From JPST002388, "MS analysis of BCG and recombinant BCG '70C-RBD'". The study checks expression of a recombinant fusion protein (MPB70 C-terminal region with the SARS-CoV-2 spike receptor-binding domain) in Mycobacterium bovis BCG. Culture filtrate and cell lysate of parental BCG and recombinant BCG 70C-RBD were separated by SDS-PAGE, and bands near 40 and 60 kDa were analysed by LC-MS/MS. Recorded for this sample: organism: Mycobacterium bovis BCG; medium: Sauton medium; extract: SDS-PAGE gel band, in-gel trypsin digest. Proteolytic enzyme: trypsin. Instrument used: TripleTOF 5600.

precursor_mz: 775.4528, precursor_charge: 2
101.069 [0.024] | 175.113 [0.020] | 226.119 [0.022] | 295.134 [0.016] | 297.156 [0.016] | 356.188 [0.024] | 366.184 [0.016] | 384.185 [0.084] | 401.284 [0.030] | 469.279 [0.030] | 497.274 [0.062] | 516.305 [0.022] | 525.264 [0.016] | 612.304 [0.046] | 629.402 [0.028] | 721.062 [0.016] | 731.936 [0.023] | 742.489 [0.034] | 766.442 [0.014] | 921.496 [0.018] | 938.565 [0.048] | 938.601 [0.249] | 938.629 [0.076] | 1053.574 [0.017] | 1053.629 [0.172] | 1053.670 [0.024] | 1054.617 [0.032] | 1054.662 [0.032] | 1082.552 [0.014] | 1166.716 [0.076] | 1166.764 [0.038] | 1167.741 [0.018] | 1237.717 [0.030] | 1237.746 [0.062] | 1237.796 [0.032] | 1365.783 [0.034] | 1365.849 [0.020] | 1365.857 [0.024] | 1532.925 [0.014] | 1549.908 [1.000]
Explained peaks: 401.284 is y3 +LLR; 516.305 is y4 +D; 629.402 is y5 +L; 742.489 is y6 +L; 938.601 is y8 +PV; 1053.629 is y9 +D; 1166.716 is y10 +I; 1237.746 is y11 +A; 1365.783 is y12 +Q; 731.936 is y13++ +P; 384.185 is b4; 497.274 is b5 +I; 612.304 is b6 +D; 921.496 is b9 +PVL; 295.134 is b3-H2O; 366.184 is b4-H2O; 469.279 is a5; 766.442 is precursor-H2O++; 297.156 is int PQA; 525.264 is int PQAID; 101.069 is Imm-Q
Proposed sequence: SPQAIDPVLLDLLR, 0.99
Modified residues: none | Elemental formula: C70H120N18O21 | Explained intensity: 42% | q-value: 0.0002